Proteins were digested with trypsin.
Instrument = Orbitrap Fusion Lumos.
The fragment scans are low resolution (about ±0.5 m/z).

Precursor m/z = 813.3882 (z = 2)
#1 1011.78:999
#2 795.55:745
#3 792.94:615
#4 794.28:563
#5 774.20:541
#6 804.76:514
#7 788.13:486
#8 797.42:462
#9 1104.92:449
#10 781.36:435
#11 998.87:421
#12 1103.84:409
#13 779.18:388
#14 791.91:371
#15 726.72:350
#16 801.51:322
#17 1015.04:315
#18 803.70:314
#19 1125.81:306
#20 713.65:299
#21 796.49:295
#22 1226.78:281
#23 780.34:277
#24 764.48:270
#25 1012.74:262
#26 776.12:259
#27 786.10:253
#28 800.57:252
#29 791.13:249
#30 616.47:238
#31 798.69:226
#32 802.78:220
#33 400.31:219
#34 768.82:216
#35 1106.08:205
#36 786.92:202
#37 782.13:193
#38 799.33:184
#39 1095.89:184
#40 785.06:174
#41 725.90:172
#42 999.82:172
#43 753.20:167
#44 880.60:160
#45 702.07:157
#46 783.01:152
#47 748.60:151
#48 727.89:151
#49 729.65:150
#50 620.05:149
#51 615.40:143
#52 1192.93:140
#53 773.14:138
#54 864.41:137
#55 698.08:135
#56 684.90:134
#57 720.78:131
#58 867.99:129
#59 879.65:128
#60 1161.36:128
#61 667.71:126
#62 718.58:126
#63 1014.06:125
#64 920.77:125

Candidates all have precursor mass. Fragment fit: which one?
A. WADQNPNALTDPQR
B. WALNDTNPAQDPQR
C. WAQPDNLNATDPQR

Which one? A, WADQNPNALTDPQR. b and y ions matched: 10 for A, 4 for B and 6 for C.

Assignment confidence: 0.99
Annotation:
  400.31 y(3)
  616.47 y(5)
  729.65 y(6)
  800.57 y(7)
  1011.78 y(9)
  1125.81 y(10)
  720.78 y(13)(2+)
  615.40 b(5)
  1226.78 b(11)
  879.65 b(8)-18
  880.60 b(8)-17
  804.76 precursor-18(2+)
  1012.74 y(9) iso1